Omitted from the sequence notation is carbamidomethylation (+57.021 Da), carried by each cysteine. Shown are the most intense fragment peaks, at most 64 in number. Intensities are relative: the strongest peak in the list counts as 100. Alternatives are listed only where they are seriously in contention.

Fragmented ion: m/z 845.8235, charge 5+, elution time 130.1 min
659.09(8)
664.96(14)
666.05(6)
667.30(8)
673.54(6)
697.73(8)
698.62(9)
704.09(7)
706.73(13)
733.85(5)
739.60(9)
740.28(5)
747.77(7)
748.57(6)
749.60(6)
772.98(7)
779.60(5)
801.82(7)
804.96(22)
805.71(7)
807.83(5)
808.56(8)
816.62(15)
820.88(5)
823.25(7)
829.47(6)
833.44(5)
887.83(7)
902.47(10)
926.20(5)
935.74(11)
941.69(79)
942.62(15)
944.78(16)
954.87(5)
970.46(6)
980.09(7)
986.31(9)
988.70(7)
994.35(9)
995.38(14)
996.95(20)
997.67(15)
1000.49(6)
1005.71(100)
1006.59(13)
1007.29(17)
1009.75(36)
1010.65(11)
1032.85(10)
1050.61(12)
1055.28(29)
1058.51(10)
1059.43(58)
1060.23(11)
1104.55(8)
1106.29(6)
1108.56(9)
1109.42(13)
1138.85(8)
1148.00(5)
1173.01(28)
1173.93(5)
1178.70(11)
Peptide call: VTNSITHNISQNEDK(+8.01)ISQVVQWSNVAM(+15.99)EIADK(+8.01)WQNR(+10.01) (confidence 90%)
Elemental formula: C161[13C]18H284N46[15N]8O61S
Precursor mass error: -1.4 ppm
Intensity explained: 45%
Cleavages seen: 7 of 35
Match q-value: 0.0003
From protein: UPF0478 protein SAV1739 (SAV1739, Q99TC5)
Order not fixed by the main ion series: V1-I16, S17-Q18, W22-S23, N24-V25, A26-R36
What each peak is: 698.62 is y11++ | 804.96 is y13++ | 808.56 is y20+++ | 941.69 is y15++ | 1005.71 is y16++ | 1009.75 is b18++ | 1055.28 is y17++ | 1059.43 is b19++ | 1104.55 is y18++ | 1108.56 is b20++ | 1173.01 is b21++

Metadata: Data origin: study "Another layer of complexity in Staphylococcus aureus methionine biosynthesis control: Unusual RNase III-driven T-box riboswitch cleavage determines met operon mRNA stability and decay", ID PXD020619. The sample is from Staphylococcus aureus subsp. aureus str. Newman. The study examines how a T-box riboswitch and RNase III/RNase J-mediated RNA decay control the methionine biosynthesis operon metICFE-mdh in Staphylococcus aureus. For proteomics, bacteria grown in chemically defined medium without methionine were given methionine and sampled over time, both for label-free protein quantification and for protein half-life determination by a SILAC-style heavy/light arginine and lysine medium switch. Proteins were digested with trypsin. Fragmentation type: CID. MS2 resolution: low (0.5 m/z tolerance).